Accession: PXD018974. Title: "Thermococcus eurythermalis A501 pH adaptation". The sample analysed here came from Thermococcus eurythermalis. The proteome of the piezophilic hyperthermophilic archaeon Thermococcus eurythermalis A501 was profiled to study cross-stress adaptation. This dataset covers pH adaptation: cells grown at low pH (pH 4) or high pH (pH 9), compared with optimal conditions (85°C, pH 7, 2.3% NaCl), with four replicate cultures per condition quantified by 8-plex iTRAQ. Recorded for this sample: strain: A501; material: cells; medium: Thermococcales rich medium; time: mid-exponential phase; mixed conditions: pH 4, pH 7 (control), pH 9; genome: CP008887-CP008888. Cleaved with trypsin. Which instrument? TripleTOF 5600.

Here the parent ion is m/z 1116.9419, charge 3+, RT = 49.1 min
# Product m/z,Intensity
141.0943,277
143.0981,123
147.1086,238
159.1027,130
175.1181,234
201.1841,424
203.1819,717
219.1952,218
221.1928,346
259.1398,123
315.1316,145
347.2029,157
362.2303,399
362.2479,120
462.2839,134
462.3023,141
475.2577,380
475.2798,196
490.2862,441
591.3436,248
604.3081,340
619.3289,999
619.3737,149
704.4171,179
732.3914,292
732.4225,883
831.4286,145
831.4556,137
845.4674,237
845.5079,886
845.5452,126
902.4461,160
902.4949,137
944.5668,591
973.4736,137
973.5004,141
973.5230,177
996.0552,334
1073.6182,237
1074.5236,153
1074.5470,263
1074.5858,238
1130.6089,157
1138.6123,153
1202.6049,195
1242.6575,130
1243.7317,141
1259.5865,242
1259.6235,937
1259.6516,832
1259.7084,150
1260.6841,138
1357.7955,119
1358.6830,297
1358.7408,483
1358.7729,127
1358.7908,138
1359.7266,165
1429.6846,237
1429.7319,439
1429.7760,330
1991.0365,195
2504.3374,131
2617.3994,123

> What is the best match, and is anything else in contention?
1. [+304.2054]-GQEILVEGIDK[+304.2054]EAVGQTAANIEQATR, probability 99%

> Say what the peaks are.
175.1181,y_1
259.1398,y_2-NH3
347.2029,y_3
362.2303,b_1
462.3023,a_2
475.2577,y_4
490.2862,b_2
591.3436,a_3
604.3081,y_5
619.3289,b_3
704.4171,a_4
732.4225,b_4
831.4286,y_7
845.5079,b_5
902.4461,y_8
944.5668,b_6
973.5004,y_9
996.0552,b_13++
1073.6182,b_7
1074.5470,y_10
1130.6089,b_8
1138.6123,y_19++
1202.6049,y_11
1243.7317,b_9
1259.6235,y_12
1259.7084,b_19++
1358.6830,y_13
1358.7408,b_10
1359.7266,b_10 13C
1429.7319,y_14
1991.0365,y_16
2504.3374,y_21
2617.3994,y_22

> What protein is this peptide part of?
Large ribosomal subunit protein uL6 (rpl6, A0A097QTF7), residues 134 to 159.